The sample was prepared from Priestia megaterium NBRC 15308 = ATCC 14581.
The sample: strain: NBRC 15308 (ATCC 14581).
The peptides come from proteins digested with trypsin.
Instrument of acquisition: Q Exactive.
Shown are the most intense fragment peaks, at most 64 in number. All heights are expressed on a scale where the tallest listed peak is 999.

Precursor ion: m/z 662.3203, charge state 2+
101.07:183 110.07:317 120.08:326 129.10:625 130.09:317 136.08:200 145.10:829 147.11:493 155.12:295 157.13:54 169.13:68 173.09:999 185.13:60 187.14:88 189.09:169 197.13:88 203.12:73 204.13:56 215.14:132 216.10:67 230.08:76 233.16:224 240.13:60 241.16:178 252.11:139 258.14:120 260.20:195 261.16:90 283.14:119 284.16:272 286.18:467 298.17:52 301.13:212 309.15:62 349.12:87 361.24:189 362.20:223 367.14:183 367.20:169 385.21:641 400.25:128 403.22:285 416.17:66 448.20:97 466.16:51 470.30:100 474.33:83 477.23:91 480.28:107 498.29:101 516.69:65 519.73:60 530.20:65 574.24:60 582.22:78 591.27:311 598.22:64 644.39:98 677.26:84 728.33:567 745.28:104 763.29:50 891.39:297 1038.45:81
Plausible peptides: {"TAIFYHNDSQK": 0.99}
Calculated monoisotopic mass: 1322.6255 Da
Precursor mass error: +0.4 ppm
Share of listed intensity explained: 64%
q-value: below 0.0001
Protein's organism: Priestia megaterium
Precursor neutral mass: 1322.626 Da
Residues the ladder does not order: T1-A2, S9-Q10
Marked peaks:
b(2)+	173.09
a(2)+	145.10
y(1)-H2O+	129.10
y(6)+	728.33
y(1)+	147.11
b(3)+	286.18
immonium F	120.08
immonium H	110.07
y(1)-NH3+	130.09
y(5)+	591.27
y(7)+	891.39
internal IF-CO	233.16
y(3)+	362.20
internal YH	301.13
immonium Y	136.08
immonium Q	101.07
internal HND	367.14
internal HN	252.11
y(2)-NH3+	258.14
internal FYH	448.20
y(4)+	477.23
internal IF	261.16
y(8)+	1038.45
internal ND	230.08
internal SQ	216.10
internal YHND	530.20
internal AI	185.13
y(5)-NH3+	574.24
y(8)++	519.73
internal AI-CO	157.13